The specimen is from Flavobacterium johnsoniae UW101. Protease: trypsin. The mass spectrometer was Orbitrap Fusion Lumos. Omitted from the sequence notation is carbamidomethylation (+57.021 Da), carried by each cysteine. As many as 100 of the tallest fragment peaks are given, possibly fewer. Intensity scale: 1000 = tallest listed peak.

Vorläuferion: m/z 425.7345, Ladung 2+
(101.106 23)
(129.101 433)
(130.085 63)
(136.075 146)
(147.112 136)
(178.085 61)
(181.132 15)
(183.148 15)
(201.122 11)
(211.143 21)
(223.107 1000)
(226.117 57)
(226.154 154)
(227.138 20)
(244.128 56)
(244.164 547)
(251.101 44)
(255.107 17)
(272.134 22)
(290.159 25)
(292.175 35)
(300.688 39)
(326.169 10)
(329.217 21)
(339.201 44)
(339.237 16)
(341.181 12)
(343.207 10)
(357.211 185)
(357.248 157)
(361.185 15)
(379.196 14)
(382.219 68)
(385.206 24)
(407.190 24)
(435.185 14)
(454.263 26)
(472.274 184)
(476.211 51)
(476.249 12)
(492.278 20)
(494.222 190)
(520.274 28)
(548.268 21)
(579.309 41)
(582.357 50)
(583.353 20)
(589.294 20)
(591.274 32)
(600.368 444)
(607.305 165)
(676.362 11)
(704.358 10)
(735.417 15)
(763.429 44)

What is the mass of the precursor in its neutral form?
849.454 Da, obtained as 2 × (m/z − 1.00728).

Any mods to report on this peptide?
No.

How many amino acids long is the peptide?
7 amino acid residues.

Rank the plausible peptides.
KYSDLPK
Reliability: fairly high

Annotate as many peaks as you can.
147.112,y1
244.164,y2
357.248,y3
472.274,y4
379.196,b3
494.222,b4
607.305,b5
704.358,b6
129.101,y1-H2O
130.085,y1-NH3
226.154,y2-H2O
227.138,y2-NH3
339.237,y3-H2O
454.263,y4-H2O
361.185,b3-H2O
476.211,b4-H2O
589.294,b5-H2O
101.106,a1
579.309,a5
676.362,a6
326.169,internal DLP
136.075,imm(Y)